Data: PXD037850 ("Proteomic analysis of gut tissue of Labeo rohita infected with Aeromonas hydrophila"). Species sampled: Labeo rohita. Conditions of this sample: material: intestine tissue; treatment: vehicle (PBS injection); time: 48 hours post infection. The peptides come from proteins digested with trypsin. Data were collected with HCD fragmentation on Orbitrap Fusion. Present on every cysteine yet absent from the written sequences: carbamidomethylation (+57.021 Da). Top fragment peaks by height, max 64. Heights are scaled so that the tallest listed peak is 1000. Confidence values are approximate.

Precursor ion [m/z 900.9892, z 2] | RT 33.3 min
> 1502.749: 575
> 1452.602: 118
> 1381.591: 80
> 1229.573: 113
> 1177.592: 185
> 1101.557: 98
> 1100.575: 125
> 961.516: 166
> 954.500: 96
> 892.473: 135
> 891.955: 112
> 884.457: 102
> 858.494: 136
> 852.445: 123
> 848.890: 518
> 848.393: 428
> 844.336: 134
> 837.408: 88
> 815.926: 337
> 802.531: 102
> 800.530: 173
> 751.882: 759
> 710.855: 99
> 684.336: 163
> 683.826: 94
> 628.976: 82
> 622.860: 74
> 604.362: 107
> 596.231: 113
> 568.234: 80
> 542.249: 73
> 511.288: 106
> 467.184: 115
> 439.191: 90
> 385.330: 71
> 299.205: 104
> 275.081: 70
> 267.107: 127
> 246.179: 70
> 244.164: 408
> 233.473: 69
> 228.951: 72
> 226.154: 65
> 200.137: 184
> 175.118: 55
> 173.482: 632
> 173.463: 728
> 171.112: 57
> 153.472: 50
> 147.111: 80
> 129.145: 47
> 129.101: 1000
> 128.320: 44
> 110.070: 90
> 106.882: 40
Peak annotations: {"y1": 147.11, "y2": 246.18, "y6": 604.36, "y9": 961.52, "y11": 1177.59, "y14": 1502.75, "y14^2": 751.88, "y15^2": 815.93, "b2": 171.11, "b3": 299.21, "b5": 511.29, "b9": 954.50, "y1-H2O": 129.10, "precursor-NH3^2": 892.47}
Rank 1: VAKPDITDNKDGTVTVK
Est. probability: 99%
Modified residues: none
Molecular formula: C77H133N21O28
Theoretical neutral mass: 1799.9629 Da
Mass error: +0.5 ppm
Matched intensity: 38%
Cleavages seen: 9 of 16
Neutral mass: 1799.964 Da
Residues whose order the peaks leave open: V1-A2, P4-D5, T7-D8, K10-D11, G12-T15